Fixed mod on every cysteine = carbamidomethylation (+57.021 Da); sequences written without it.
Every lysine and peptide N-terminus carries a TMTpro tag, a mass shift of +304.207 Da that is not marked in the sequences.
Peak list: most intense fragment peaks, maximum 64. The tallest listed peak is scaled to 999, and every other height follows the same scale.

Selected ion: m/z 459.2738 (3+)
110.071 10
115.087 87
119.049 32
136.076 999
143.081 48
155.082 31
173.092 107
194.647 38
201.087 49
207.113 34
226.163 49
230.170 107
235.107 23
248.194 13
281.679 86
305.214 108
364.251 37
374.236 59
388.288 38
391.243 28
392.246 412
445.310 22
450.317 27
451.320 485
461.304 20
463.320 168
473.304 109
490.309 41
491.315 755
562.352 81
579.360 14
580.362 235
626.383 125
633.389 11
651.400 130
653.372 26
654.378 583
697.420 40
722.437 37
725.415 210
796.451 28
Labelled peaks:
451.320 y1+ +K
226.163 y1++
580.362 y2+ +E
651.400 y3+ +A
722.437 y4+ +A
392.246 b1+ +S
491.315 b2+ +V
654.378 b3+ +Y
725.415 b4+ +A
796.451 b5+ +A
562.352 y2-H2O+
281.679 y2-H2O++
633.389 y3-H2O+
473.304 b2-H2O+
364.251 a1+
463.320 a2+
626.383 a3+
697.420 a4+
115.087 int(AA-CO)
143.081 int(AA)
173.092 int(AE-CO)
201.087 int(AE)
207.113 int(YA-CO)
235.107 int(YA)
136.076 immonium Y
305.214 intact tag
Ranking:
1. SVYAAEK | secure, 99%
Chemical formula: C50[13C]14H104N10[15N]4O18 | Calculated monoisotopic mass: 1374.8004 Da | Precursor mass error: -0.6 ppm | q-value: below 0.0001 | Observed mass: 1374.800 Da | Order not fixed by the main ion series: none

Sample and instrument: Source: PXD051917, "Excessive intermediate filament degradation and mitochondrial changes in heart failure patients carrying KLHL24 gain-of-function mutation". The biological source of the sample is Homo sapiens. Enzymatic digestion was performed using trypsin. Instrument: Orbitrap Exploris 480, HCD.